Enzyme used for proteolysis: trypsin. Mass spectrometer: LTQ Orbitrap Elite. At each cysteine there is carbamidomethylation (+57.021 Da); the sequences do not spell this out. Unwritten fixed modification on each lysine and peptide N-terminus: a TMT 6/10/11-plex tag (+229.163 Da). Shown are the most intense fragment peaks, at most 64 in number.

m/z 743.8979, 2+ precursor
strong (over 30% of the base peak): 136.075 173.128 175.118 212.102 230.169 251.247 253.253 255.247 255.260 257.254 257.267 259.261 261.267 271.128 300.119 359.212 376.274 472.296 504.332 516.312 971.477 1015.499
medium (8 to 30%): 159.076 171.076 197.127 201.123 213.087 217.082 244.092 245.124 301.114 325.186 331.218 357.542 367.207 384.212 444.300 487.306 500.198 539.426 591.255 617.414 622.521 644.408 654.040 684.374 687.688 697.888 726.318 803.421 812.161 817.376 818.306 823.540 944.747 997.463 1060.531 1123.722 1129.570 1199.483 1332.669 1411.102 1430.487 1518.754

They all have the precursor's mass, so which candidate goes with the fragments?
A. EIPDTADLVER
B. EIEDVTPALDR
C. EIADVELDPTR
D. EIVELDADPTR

Final answer: A, EIPDTADLVER.

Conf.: 98%
Fragment annotation:
* 175.118 = y1
* 230.169 = whole tag
* 331.218 = a1
* 359.212 = b1
* 444.300 = a2
* 472.296 = b2
* 516.312 = y4
* 684.374 = b4
* 803.421 = y7
* 971.477 = b7
* 1015.499 = y9